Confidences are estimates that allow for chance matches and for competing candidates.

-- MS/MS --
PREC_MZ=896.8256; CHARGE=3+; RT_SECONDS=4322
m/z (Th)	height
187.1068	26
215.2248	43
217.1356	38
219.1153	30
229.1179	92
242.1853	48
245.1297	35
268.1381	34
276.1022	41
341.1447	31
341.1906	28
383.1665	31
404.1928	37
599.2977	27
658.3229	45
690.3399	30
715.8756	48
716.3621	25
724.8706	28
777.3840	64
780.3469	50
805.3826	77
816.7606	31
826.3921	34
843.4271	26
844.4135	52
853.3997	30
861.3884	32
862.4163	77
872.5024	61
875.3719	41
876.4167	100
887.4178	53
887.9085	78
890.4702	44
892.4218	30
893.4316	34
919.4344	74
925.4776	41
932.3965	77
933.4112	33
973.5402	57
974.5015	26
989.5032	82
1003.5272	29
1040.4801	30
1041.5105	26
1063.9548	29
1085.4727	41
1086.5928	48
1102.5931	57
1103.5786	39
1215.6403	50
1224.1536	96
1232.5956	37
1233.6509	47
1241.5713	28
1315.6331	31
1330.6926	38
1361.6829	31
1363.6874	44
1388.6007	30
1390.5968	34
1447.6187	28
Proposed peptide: LKPTATIDYKQVDILLAFSTEHGK 90%
PTMs: none; Formula: C123H198N30O37; Theoretical neutral mass: 2687.4534 Da; Explained intensity: 25%; From protein: Small ribosomal subunit protein bS18c (rps18, D1J7B6); Neutral mass: 2687.455 Da; Residues the ladder does not order: L1-K2, P3-Y9, K10-V12, D13-I14, S19-E21, H22-K24
Annotation: 187.1068 y2-NH3+, 242.1853 b2+, 341.1906 y3+, 599.2977 int. PTATID, 658.3229 y6+, 805.3826 y7+, 876.4167 y8+, 989.5032 y9+, 1003.5272 b9+, 1102.5931 y10+, 1215.6403 y22-NH3++, 1224.1536 y22++, 1330.6926 y12+

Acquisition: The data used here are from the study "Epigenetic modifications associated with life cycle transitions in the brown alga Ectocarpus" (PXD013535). Biological source: Ectocarpus siliculosus. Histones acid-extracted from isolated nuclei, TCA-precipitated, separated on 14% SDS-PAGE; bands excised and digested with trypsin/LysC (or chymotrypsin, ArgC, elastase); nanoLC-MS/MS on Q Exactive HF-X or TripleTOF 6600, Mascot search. The enzyme used for digestion was trypsin. Mass spectrometer Q Exactive HF-X, fragmentation HCD.